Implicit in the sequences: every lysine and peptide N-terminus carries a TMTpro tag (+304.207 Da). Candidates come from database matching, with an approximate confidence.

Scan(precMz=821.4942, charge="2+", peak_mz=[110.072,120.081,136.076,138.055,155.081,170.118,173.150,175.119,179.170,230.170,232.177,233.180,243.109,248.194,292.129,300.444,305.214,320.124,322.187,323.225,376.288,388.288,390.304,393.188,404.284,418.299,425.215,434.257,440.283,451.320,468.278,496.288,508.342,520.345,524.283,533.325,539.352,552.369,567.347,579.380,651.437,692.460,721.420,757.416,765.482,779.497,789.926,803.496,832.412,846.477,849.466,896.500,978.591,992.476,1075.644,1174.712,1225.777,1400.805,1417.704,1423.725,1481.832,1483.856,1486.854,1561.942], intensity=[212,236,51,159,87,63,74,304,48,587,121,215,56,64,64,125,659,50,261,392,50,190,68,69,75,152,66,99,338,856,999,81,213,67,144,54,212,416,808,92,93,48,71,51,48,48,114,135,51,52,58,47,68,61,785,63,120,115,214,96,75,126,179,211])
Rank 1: YVPGVGNVTK
ID confidence: 0.99
Formula: C63[13C]14H126N14[15N]4O20; Error: -0.5 ppm; Share of listed intensity explained: 49%; Cleavages seen: 8 of 9; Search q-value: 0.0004; Taxon: Homo sapiens; Measured neutral mass: 1640.974 Da
Labelled peaks:
136.076 immonium Y
155.081 int(PG)
305.214 whole tag
425.215 int(PGVGN)
440.283 a1
451.320 y1
468.278 b1
524.283 int(PGVGNV)
539.352 a2
552.369 y2
567.347 b2
651.437 y3
721.420 b4
765.482 y4
978.591 y7
1075.644 y8
1174.712 y9

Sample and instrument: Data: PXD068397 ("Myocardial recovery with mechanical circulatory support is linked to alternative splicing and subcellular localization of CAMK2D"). Sample organism: Homo sapiens. Heart tissue reduced/alkylated (TCEP, chloroacetamide), SP3 Lys-C/trypsin digestion, TiO2 then Fe-NTA phosphopeptide enrichment, TMTpro labelling, high-pH reversed-phase fractionation into 12 fractions, nanoLC C18 on Q Exactive HF-X, DDA top15 HCD. Digested with trypsin. Instrument = Q Exactive HF-X. Fragments with a clear isotope pattern were recalculated as singly charged ions.